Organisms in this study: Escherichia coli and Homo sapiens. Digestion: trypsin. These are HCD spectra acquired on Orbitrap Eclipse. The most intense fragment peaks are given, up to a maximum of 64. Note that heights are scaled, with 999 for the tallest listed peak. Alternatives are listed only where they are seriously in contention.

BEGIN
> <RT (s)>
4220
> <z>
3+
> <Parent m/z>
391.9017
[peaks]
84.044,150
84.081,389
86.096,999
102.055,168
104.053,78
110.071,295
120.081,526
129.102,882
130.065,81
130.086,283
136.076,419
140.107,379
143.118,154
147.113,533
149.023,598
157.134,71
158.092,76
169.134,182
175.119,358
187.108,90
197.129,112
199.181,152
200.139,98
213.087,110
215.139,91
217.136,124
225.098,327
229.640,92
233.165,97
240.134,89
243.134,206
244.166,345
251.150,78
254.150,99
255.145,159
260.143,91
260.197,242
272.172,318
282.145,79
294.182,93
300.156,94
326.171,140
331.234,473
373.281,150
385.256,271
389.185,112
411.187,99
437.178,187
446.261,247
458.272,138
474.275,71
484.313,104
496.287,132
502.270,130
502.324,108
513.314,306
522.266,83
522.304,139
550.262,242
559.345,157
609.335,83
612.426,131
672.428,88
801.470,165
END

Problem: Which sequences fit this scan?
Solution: LMKEILDK(prop)K - 90%

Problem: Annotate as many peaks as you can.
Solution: 147.11 (y_1+), 331.23 (y_2+), 446.26 (y_3+), 559.35 (y_4+), 672.43 (y_5+), 801.47 (y_6+), 502.27 (b_4+), 129.10 (y_1-H2O+), 130.09 (y_1-NH3+), 217.14 (a_2+), 474.28 (a_4+), 389.19 (internal MKE), 484.31 (internal KEIL), 84.04 (imm(E-H2O)), 84.08 (imm(K-NH3)), 86.10 (imm(L/I)), 102.06 (imm(E)), 104.05 (imm(M))

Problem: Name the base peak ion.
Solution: That peak, m/z 86.096, is imm(L/I): the immonium ion of leucine or isoleucine.

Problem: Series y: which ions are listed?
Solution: y1, y2, y3, y4, y5 and y6.